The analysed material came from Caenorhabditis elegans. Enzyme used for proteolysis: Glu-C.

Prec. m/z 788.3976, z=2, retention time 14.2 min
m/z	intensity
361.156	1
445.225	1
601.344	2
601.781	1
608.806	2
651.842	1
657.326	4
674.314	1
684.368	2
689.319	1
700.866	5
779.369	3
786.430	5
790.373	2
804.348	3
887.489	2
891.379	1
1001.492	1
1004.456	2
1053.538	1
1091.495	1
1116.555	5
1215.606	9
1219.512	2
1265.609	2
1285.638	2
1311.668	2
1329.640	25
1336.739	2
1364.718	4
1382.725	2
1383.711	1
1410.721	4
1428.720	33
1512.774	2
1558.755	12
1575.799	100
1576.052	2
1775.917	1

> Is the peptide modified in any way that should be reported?
Yes. Mods: oxidation on M1.

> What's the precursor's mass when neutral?
First m/z − 1.00728, then × 2: 1574.781 Da.

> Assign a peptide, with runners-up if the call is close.
M[+15.9949]LALRGQTGGDVNVE
Est. probability: 0.99

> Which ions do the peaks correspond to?
689.319 is y7, 790.373 is y8, 601.344 is b5, 786.430 is b7, 887.489 is b8, 1116.555 is b11, 1215.606 is b12, 1329.640 is b13, 1428.720 is b14, 1311.668 is b13-H2O, 1410.721 is b14-H2O

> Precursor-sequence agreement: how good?
Theoretical m/z = 788.3934, thus error = +5.3 ppm.

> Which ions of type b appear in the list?
b5, b7, b8, b11, b12, b13 and b14.

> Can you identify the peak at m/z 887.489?
The annotation at m/z 887.489 is b8, which stands for the first 8 residues (MLALRGQT), charge 1+.